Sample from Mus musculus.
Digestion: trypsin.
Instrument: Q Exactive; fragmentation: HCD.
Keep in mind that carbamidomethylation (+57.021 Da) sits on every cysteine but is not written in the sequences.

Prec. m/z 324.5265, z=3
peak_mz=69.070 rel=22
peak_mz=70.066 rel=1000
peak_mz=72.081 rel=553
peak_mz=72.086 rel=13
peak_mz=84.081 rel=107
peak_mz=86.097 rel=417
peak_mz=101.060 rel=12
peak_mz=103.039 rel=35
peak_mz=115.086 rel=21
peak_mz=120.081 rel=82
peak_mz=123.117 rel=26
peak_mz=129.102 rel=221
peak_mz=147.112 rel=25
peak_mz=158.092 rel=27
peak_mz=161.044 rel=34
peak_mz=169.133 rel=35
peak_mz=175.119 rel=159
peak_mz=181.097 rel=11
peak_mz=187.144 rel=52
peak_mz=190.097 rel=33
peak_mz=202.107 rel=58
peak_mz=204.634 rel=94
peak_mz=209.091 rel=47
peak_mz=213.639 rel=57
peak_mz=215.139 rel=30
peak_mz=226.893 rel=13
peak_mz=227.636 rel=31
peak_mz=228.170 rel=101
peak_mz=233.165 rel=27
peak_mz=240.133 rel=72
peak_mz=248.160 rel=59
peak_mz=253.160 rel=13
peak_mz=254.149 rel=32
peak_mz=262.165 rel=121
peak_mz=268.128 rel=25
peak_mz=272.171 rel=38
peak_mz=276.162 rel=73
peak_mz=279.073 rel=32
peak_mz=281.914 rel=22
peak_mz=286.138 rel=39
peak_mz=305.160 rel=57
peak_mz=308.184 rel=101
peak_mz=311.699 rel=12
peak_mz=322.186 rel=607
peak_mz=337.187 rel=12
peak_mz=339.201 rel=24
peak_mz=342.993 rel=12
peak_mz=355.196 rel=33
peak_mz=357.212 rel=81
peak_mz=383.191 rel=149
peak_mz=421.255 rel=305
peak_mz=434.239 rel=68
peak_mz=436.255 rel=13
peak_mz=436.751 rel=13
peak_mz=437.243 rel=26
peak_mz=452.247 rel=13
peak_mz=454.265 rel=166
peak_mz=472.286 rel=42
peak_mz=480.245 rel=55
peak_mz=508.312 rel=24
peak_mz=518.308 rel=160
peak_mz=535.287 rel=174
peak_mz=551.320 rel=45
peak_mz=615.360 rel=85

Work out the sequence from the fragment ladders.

The precursor sits at m/z 324.5265 with charge 3+, so the neutral mass is 970.558 Da.

With water plus a proton (19.018) as the starting point, the y ladder from the C-terminus reads:
y1 175.119: +156.101 = R
y2 322.186: +147.067 = F
y3 421.255: +99.069 = V
y4 518.308: +97.053 = P
y5 615.360: +97.052 = P
Beyond the last y ion, up to the whole peptide (MH+): 356.20 = a stretch that the mass alone does not identify

Series: b; read from: N-terminus; start: a proton (1.007):
b2 228.170: +227.163 = a gap that fits K + V (order open)
b3 357.212: +129.042 = E
b4 454.265: +97.053 = P
b5 551.320: +97.055 = P
Subtracting water and the last b ion from MH+: 402.23 = a stretch that the mass alone does not identify

Combined: <227.163>EPPVFR. These steps give only the mass of each gap.

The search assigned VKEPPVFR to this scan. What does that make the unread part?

VK accounts for the 227.163 gap (calc. 227.163).
Calculated mass 970.560 Da; observed 970.558 Da.

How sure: 99%
Peak annotations: 70.07 = imm(P) | 72.08 = imm(V) | 84.08 = imm(K-17) | 120.08 = imm(F) | 158.09 = y1-17 | 175.12 = y1 | 227.64 = b4^2+ | 228.17 = b2 | 276.16 = b5^2+ | 305.16 = y2-17 | 308.18 = y5^2+ | 322.19 = y2 | 337.19 = internal-KEP-18 | 339.20 = b3-18 | 355.20 = internal-KEP | 357.21 = b3 | 421.26 = y3 | 436.26 = b4-18 | 436.75 = y7^2+ | 437.24 = b4-17 | 452.25 = internal-KEPP | 454.27 = b4 | 518.31 = y4 | 551.32 = b5 | 615.36 = y5